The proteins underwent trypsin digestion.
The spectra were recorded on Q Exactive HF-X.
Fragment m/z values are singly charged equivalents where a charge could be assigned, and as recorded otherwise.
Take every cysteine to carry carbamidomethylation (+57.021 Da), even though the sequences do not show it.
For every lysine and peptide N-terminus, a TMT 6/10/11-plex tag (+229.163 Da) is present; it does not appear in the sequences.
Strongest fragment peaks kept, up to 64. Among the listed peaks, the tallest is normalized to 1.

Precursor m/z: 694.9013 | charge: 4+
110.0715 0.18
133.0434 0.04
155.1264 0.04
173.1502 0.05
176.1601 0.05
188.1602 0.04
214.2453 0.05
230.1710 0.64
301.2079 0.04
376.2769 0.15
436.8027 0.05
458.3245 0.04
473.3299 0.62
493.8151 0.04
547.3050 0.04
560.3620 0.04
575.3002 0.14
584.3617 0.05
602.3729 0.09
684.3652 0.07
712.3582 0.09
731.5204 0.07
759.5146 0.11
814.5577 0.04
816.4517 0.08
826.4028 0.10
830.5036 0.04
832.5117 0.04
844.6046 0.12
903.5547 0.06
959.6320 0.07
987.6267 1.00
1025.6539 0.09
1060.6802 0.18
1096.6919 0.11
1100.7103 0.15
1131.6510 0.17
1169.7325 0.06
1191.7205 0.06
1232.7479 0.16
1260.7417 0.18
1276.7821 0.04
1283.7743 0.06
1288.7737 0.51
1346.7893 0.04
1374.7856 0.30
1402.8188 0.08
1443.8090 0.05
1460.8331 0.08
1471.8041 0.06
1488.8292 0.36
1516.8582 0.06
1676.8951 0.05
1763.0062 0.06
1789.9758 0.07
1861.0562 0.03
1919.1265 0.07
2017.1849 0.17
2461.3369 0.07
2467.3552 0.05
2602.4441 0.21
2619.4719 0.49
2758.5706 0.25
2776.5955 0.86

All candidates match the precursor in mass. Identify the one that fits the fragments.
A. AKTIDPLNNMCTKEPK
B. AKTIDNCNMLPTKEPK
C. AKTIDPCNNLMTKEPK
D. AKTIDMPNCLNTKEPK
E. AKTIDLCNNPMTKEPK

AKTIDLCNNPMTKEPK, option E. The b and y ion matches total 10 for A, 10 for B, 11 for C, 10 for D and 19 for E.

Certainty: 99%
Ions assigned: immonium C(cam) 133.04; tag ion 230.17; b1 301.21; y1 376.28; b4++ 436.80; y2 473.33; y3-H2O 584.36; y3 602.37; a3 731.52; b3 759.51; int. PMTKE 816.45; y4 959.63; b5 987.63; y5 1060.68; b6 1100.71; y6 1191.72; a7 1232.75; b7 1260.74; y7 1288.77; a8 1346.79; b8 1374.79; y8 1402.82; a9 1460.83; b9-NH3 1471.80; b9 1488.83; y9 1516.86; y10 1676.90; y11 1789.98; p 2776.60